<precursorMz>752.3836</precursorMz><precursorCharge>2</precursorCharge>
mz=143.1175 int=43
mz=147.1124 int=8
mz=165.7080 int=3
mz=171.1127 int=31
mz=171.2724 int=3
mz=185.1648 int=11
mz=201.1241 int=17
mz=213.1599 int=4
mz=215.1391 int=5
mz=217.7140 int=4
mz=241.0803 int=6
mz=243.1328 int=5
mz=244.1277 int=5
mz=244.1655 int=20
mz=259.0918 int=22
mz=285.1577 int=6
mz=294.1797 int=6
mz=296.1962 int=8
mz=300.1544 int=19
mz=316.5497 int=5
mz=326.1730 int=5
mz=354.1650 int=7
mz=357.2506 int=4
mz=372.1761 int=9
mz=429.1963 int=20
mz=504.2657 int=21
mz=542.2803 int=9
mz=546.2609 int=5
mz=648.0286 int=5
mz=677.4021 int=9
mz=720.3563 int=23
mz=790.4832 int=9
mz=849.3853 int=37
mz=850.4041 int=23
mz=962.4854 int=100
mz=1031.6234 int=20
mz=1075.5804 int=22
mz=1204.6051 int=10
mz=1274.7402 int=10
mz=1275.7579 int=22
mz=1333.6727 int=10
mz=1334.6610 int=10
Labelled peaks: 147.1124 -> y1 +K | 504.2657 -> y4 +DLE | 720.3563 -> y6 +CL | 962.4854 -> y8 +LE | 1075.5804 -> y9 +L | 1204.6051 -> y10 +E | 171.1127 -> b2 +AV | 300.1544 -> b3 +E | 429.1963 -> b4 +E | 542.2803 -> b5 +L | 143.1175 -> a2 | 215.1391 -> internal-EL-CO | 241.0803 -> internal-EE-H2O | 243.1328 -> internal-EL | 259.0918 -> internal-EE | 354.1650 -> internal-EEL-H2O | 372.1761 -> internal-EEL
Peptide matches:
1. AVEELLECLDLEK [99%]
Modifications: none
Chemical formula: C65H110N14O24S
Precursor error: -0.8 ppm
Intensity explained: 58%
Cleavages seen: 7 of 12
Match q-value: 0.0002
Protein match: Unconventional myosin-XVIIIa (MYO18A, Q92614)
Taxon: Homo sapiens
Neutral mass: 1502.753 Da

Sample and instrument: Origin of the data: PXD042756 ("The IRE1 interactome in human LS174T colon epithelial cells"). This one is from Homo sapiens. Doxycycline-induced IRE1-FLAG pulldown with anti-FLAG on streptavidin beads, on-bead trypsin digestion, Q Exactive Orbitrap LC-MS, label-free quantification. Experimental condition: strain: LS174T; material: colon epithelial cell line. The peptides come from proteins digested with trypsin. Data were collected on Q Exactive. Note that fragments of known charge are reported as if singly charged.